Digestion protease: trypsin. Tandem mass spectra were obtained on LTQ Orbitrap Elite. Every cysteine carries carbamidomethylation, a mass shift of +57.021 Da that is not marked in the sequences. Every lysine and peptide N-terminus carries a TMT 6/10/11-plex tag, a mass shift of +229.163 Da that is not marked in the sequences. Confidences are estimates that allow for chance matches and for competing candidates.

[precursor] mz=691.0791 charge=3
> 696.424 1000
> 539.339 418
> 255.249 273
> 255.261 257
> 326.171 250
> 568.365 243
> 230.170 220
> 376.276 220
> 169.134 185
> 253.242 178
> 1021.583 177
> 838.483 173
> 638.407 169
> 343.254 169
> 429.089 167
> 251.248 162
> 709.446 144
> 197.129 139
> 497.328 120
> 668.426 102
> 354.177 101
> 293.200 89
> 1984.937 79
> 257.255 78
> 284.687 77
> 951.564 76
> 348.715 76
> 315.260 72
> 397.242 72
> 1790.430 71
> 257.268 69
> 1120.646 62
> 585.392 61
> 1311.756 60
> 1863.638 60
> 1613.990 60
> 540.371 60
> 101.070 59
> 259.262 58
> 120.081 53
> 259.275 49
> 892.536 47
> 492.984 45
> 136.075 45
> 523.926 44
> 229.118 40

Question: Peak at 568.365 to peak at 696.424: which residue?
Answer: Measured gap 128.059 versus residue mass 128.059: a match to glutamine (Q).

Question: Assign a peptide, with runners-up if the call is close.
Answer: LPGAQPVEVLEAVYK
Confidence in the match: confident, 99%
Not ruled out: none close

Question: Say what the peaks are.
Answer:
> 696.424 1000 b5
> 539.339 418 y2
> 255.249 273 unassigned
> 255.261 257 unassigned
> 326.171 250 int(PVE)
> 568.365 243 b4
> 230.170 220 intact tag
> 376.276 220 y1
> 169.134 185 int(PV-CO)
> 253.242 178 unassigned
> 1021.583 177 b8
> 838.483 173 y5
> 638.407 169 y3
> 343.254 169 b1
> 429.089 167 unassigned
> 251.248 162 unassigned
> 709.446 144 y4
> 197.129 139 int(PV)
> 497.328 120 b3
> 668.426 102 a5
> 354.177 101 int(PGAQ)
> 293.200 89 unassigned
> 1984.937 79 unassigned
> 257.255 78 unassigned
> 284.687 77 unassigned
> 951.564 76 y6
> 348.715 76 unassigned
> 315.260 72 a1
> 397.242 72 unassigned
> 1790.430 71 unassigned
> 257.268 69 unassigned
> 1120.646 62 b9
> 585.392 61 unassigned
> 1311.756 60 unassigned
> 1863.638 60 unassigned
> 1613.990 60 unassigned
> 540.371 60 a4
> 101.070 59 Imm-Q
> 259.262 58 unassigned
> 120.081 53 unassigned
> 259.275 49 unassigned
> 892.536 47 unassigned
> 492.984 45 unassigned
> 136.075 45 Imm-Y
> 523.926 44 unassigned
> 229.118 40 int(VE)

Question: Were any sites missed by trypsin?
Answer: No site was missed.

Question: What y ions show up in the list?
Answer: y1, y2, y3, y4, y5 and y6.

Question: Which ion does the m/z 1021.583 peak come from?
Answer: mz=1021.583; ion=b8; description=the first 8 residues (LPGAQPVE), charge 1+